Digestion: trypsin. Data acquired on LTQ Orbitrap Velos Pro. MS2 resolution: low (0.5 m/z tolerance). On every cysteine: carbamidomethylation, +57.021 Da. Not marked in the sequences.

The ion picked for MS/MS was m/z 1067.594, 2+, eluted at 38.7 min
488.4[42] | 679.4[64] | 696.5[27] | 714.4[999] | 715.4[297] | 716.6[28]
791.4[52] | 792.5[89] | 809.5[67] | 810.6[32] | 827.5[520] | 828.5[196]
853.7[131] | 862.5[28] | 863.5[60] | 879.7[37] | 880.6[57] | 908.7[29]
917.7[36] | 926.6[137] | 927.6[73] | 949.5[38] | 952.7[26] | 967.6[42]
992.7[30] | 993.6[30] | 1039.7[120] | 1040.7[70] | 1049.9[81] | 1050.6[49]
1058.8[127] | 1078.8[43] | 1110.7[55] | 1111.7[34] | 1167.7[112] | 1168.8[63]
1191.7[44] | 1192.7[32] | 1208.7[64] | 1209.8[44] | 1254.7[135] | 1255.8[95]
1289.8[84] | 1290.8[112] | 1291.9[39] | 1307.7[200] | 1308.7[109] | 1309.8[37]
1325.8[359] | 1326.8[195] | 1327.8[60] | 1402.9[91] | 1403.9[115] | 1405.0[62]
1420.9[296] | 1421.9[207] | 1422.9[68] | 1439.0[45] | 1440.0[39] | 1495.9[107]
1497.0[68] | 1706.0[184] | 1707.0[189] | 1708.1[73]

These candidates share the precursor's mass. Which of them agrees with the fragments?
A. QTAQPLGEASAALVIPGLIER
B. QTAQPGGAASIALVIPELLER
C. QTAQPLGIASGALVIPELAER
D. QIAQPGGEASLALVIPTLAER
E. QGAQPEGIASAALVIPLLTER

QTAQPLGIASGALVIPELAER, option C. Matched b and y fragment ions: 8 for A, 4 for B, 22 for C, 1 for D and 0 for E.

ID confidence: near certain, 99%
Interpreted peaks: 714.4 y6, 827.5 y7, 1325.8 y13, 715.4 y6 isotope, 1420.9 b15, 1307.7 b14, 828.5 y7 isotope, 1326.8 y13 isotope, 1707.0 y17 isotope, 1706.0 y17, 926.6 y8, 1254.7 y12, 853.7 y17^2, 1058.8 precursor-H2O^2, 1039.7 y9, 1403.9 b15-NH3, 1290.8 b14-NH3, 1167.7 y11, 1495.9 y15, 1255.8 y12 isotope, 1402.9 b15-H2O, 792.5 b8-NH3, 1289.8 b14-H2O, 927.6 y8 isotope, 1040.7 y9 isotope, 1497.0 y15 isotope, 1208.7 b13, 679.4 b7-NH3, 1168.8 y11 isotope, 1405.0 b15-NH3 isotope, 863.5 b9-NH3, 880.6 b9, 1110.7 y10, 791.4 b8-H2O, 1439.0 y14, 1209.8 b13 isotope, 1191.7 b13-NH3, 967.6 b10, 488.4 y4, 1440.0 y14 isotope, 1291.9 b14-NH3 isotope, 949.5 b10-H2O, 917.7 y18^2, 1111.7 y10 isotope, 1192.7 b13-NH3 isotope, 862.5 b9-H2O